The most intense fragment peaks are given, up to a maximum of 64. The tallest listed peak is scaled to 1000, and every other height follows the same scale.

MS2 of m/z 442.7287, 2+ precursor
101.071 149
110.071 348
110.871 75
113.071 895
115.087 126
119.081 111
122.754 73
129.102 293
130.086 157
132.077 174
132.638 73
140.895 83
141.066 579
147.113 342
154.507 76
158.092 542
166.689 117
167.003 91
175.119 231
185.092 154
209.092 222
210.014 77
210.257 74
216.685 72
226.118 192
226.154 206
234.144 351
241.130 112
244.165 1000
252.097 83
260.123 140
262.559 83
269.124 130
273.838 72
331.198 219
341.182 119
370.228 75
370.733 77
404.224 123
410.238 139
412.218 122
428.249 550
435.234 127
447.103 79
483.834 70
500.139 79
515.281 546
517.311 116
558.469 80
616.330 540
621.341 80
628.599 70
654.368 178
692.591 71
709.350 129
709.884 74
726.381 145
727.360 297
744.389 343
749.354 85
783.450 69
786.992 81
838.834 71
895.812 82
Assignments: [(147.113, "y1"), (244.165, "y2"), (331.198, "y3"), (428.249, "y4"), (515.281, "y5"), (616.330, "y6"), (744.389, "y7"), (141.066, "b1"), (269.124, "b2"), (129.102, "y1-18"), (130.086, "y1-17"), (226.154, "y2-18"), (410.238, "y4-18"), (726.381, "y7-18"), (727.360, "y7-17"), (252.097, "b2-17"), (113.071, "a1"), (241.130, "a2"), (185.092, "int. SP"), (101.071, "immonium Q")]
Peptide call: [Carbamyl]-PQTSPSPK [confident, 99%]
Formula: C37H61N11O14 | Theoretical neutral mass: 883.4399 Da | Neutral mass: 883.443 Da

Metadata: This sample is of Homo sapiens origin. Experimental condition: clinical group: histologically normal; time: adult; material: lung; extract: basic reversed-phase peptide fractionation; method: basic reversed-phase fractionation, LTQ Orbitrap Velos; fraction: 02. The digesting enzyme was trypsin. The peptide ions were fragmented by HCD.